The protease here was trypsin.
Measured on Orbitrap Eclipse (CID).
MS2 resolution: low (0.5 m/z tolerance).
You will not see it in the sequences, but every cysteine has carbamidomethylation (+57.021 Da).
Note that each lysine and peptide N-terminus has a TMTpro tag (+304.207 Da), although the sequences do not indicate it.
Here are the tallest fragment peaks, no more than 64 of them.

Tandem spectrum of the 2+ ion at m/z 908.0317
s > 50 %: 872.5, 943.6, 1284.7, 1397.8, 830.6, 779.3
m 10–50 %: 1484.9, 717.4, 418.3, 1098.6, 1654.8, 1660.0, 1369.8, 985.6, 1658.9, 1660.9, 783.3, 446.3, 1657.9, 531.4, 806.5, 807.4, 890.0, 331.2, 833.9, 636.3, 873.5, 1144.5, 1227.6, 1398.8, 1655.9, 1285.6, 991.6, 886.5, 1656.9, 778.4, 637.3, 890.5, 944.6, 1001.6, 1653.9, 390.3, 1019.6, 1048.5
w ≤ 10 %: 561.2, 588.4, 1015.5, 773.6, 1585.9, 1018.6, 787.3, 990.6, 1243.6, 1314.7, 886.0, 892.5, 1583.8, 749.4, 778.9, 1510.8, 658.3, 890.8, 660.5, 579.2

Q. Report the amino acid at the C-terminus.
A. R (arginine).

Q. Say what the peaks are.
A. 331.2 y3; 446.3 y4; 561.2 y5; 872.5 y8; 985.6 y9; 1098.6 y10; 1227.6 y11; 1284.7 y12; 1397.8 y13; 418.3 b1; 531.4 b2; 588.4 b3; 717.4 b4; 830.6 b5; 943.6 b6; 1369.8 b10; 1484.9 b11; 1583.8 b12; 390.3 a1; 873.5 y8 isotope; 944.6 b6 isotope; 1285.6 y12 isotope; 1398.8 y13 isotope

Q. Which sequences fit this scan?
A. LLGELLPTLDDVGR
Estimated probability: 99%

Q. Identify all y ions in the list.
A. y3, y4, y5, y8, y9, y10, y11, y12 and y13.

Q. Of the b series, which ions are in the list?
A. b1, b2, b3, b4, b5, b6, b10, b11 and b12.

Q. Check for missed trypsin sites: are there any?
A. None present.

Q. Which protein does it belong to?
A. Protein GrpE (grpE, A0A291QC18), residues 105 to 118.